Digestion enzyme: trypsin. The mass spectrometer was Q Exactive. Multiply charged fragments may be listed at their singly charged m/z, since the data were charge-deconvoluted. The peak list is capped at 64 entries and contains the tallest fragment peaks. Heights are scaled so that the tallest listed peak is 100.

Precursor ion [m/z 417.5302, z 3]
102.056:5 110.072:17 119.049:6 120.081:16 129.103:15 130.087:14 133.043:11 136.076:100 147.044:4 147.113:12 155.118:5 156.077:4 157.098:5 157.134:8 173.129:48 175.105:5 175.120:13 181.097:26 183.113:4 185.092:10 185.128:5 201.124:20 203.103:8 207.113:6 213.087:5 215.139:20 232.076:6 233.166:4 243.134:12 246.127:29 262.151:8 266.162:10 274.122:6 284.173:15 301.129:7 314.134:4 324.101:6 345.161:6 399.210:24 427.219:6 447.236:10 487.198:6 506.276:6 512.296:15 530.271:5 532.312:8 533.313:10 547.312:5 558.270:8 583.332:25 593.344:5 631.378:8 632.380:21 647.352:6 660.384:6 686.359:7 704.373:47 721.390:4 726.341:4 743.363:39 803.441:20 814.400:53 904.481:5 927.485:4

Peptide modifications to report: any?
Yes - carbamidomethylation on C2 and carbamidomethylation on C5.

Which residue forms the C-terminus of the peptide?
Arginine, R.

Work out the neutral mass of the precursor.
A neutral mass of 1249.569 Da follows from (m/z − 1.00728) × 3.

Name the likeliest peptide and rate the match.
YC[Carbamidomethyl]IAC[Carbamidomethyl]AIHSR
Assignment confidence: 0.99

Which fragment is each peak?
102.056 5 ?
110.072 17 H immonium
119.049 6 ?
120.081 16 ?
129.103 15 ?
130.087 14 ?
133.043 11 C(cam) immonium
136.076 100 Y immonium
147.044 4 ?
147.113 12 ?
155.118 5 ?
156.077 4 ?
157.098 5 ?
157.134 8 ?
173.129 48 ?
175.105 5 ?
175.120 13 y1
181.097 26 ?
183.113 4 ?
185.092 10 ?
185.128 5 ?
201.124 20 ?
203.103 8 ?
207.113 6 ?
213.087 5 ?
215.139 20 ?
232.076 6 ?
233.166 4 ?
243.134 12 ?
246.127 29 ?
262.151 8 y2
266.162 10 ?
274.122 6 ?
284.173 15 ?
301.129 7 ?
314.134 4 ?
324.101 6 b2
345.161 6 int. C[Carbamidomethyl]IA
399.210 24 y3
427.219 6 ?
447.236 10 ?
487.198 6 ?
506.276 6 ?
512.296 15 y4
530.271 5 ?
532.312 8 ?
533.313 10 ?
547.312 5 ?
558.270 8 ?
583.332 25 y5
593.344 5 ?
631.378 8 ?
632.380 21 ?
647.352 6 ?
660.384 6 ?
686.359 7 ?
704.373 47 ?
721.390 4 ?
726.341 4 y6-NH3
743.363 39 y6
803.441 20 ?
814.400 53 y7
904.481 5 ?
927.485 4 y8

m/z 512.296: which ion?
The peak at m/z 512.296 is assigned to y4, which represents the last 4 residues (IHSR), charge 1+.